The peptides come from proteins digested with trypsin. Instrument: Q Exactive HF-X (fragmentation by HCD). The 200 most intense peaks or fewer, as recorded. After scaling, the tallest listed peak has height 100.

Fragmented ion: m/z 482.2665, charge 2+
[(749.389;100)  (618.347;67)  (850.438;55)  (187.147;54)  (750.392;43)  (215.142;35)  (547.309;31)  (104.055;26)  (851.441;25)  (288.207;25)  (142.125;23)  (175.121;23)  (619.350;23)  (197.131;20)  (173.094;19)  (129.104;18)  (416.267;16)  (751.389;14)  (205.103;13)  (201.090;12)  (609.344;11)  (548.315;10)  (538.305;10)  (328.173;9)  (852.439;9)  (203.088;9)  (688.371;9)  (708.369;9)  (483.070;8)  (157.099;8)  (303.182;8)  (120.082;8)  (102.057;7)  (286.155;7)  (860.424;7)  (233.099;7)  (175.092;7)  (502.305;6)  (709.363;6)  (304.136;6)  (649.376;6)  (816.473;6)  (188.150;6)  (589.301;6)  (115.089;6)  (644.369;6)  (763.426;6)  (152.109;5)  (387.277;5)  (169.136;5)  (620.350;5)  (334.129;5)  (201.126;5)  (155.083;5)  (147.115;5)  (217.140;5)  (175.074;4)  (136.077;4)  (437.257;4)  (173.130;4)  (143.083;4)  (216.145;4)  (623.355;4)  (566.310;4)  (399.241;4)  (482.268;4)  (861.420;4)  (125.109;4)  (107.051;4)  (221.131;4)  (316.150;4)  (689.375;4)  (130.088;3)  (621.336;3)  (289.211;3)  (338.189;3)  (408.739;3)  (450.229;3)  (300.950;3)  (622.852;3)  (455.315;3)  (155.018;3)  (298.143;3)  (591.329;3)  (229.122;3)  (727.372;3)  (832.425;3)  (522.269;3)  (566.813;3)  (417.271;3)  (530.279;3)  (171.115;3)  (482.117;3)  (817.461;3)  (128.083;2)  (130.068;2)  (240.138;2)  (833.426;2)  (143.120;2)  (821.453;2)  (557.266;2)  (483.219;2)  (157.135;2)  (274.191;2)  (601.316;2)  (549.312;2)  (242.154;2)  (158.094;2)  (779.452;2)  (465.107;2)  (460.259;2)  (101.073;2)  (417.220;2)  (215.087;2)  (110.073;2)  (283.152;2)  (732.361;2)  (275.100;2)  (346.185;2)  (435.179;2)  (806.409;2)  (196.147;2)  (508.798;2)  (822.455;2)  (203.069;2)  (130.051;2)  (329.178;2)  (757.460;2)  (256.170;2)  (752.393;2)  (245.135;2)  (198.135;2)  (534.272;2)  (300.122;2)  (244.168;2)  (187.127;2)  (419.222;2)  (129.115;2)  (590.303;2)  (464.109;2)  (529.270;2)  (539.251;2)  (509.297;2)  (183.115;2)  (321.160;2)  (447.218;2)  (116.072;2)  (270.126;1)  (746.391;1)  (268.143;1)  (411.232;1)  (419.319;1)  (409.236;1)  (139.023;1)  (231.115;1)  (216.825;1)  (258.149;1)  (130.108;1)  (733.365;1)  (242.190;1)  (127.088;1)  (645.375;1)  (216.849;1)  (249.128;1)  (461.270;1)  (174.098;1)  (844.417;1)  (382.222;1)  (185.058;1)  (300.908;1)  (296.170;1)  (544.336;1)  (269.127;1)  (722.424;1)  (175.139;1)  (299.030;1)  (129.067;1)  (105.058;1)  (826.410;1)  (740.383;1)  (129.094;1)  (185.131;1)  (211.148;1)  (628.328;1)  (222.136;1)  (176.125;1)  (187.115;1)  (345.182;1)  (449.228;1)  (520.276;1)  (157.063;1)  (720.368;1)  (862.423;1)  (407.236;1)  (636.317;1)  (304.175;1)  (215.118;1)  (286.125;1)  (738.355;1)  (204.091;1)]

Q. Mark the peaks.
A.
m/z 175.121: y1
m/z 303.182: y2
m/z 416.267: y3
m/z 547.309: y4
m/z 618.347: y5
m/z 749.389: y6
m/z 850.438: y7
m/z 215.142: b2
m/z 346.185: b3
m/z 417.220: b4
m/z 158.094: y1-NH3
m/z 286.155: y2-NH3
m/z 399.241: y3-NH3
m/z 530.279: y4-NH3
m/z 601.316: y5-NH3
m/z 732.361: y6-NH3
m/z 832.425: y7-H2O
m/z 197.131: b2-H2O
m/z 328.173: b3-H2O
m/z 187.147: a2
m/z 482.268: p^2
m/z 175.092: internal MA-CO
m/z 203.088: internal MA
m/z 205.103: internal TM-CO
m/z 215.087: internal TM-H2O
m/z 217.140: internal MI-CO
m/z 233.099: internal TM
m/z 242.154: internal IQ
m/z 245.135: internal MI
m/z 286.125: internal TMA-H2O
m/z 304.136: internal TMA
m/z 334.129: internal MAM
m/z 435.179: internal TMAM
m/z 447.218: internal MAMI
m/z 101.073: imm(Q)
m/z 104.055: imm(M)
m/z 129.115: imm(R)
m/z 105.058: imm(M)+i
m/z 176.125: y1+i
m/z 188.150: a2+i
m/z 198.135: b2-H2O+i
m/z 204.091: internal MA+i
m/z 216.145: b2+i
m/z 329.178: b3-H2O+i
m/z 417.271: y3+i
m/z 548.315: y4+i
m/z 619.350: y5+i
m/z 620.350: y5+2i
m/z 733.365: y6-NH3+i
m/z 750.392: y6+i
m/z 751.389: y6+2i
m/z 752.393: y6+3i
m/z 833.426: y7-H2O+i
m/z 851.441: y7+i
m/z 852.439: y7+2i

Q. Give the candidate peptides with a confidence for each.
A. ITMAMIQR
Estimated confidence: near certain, 99%
Further peaks fit a co-eluting peptide: AEIDSLKVEGDLR (3+, m/z 482.27): b2 201.090, y2 288.207, y4 460.259, y5 589.301, y6 688.371, y7 816.473